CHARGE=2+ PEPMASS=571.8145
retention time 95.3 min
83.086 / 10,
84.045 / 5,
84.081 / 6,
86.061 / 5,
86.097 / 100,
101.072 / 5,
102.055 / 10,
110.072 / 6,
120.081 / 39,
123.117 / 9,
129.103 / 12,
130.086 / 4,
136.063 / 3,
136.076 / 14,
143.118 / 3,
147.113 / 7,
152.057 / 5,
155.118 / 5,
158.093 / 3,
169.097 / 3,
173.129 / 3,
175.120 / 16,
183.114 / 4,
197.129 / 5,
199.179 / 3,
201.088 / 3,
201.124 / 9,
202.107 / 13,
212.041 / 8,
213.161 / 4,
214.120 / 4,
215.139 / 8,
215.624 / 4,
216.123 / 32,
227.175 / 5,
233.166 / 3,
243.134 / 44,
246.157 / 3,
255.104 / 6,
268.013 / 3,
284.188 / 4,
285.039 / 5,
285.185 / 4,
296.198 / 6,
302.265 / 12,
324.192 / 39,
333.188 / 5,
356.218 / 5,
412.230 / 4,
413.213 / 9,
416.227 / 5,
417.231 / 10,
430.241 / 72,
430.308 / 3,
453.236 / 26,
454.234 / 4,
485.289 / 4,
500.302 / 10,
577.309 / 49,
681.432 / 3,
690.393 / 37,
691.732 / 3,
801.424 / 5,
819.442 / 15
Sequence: (-17.03)-QVLELFPSAR (99%)
Formula: C53H83N13O15
Monoisotopic mass: 1141.6132 Da
Error: +1.1 ppm
Explained intensity: 66%
Backbone bonds with an ion: 7 of 9
Protein match: Zeta-carotene desaturase, chloroplastic/chromoplastic (ZDS, D8LJ40)
Residues: 506-515
Taxon: Ectocarpus siliculosus
Measured neutral mass: 1141.614 Da
Residues whose order the peaks leave open: Q1-L3
Identified fragments:
m/z 86.097: Imm-L/I
m/z 430.241: y4
m/z 577.309: y5
m/z 243.134: internal LE
m/z 324.192: b3
m/z 120.081: Imm-F
m/z 690.393: y6
m/z 453.236: b4
m/z 175.120: y1
m/z 819.442: y7
m/z 102.055: Imm-E
m/z 413.213: y4-NH3
m/z 215.139: internal LE-CO
m/z 296.198: a3
m/z 333.188: y3
m/z 101.072: Imm-Q
m/z 84.045: a1
m/z 356.218: internal LEL
m/z 801.424: y7-H2O
m/z 183.114: a2
m/z 412.230: y4-H2O
m/z 213.161: internal VL
m/z 246.157: y2
m/z 158.093: y1-NH3

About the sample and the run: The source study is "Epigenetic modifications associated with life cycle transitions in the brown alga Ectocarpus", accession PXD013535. This one is from Ectocarpus siliculosus. Conditions of this sample: strain: Ec32; material: histones from isolated nuclei; extract: acid-extracted histones, SDS-PAGE gel band, protease digest. The proteins were cleaved with trypsin. Spectra were recorded on Q Exactive HF-X using HCD fragmentation.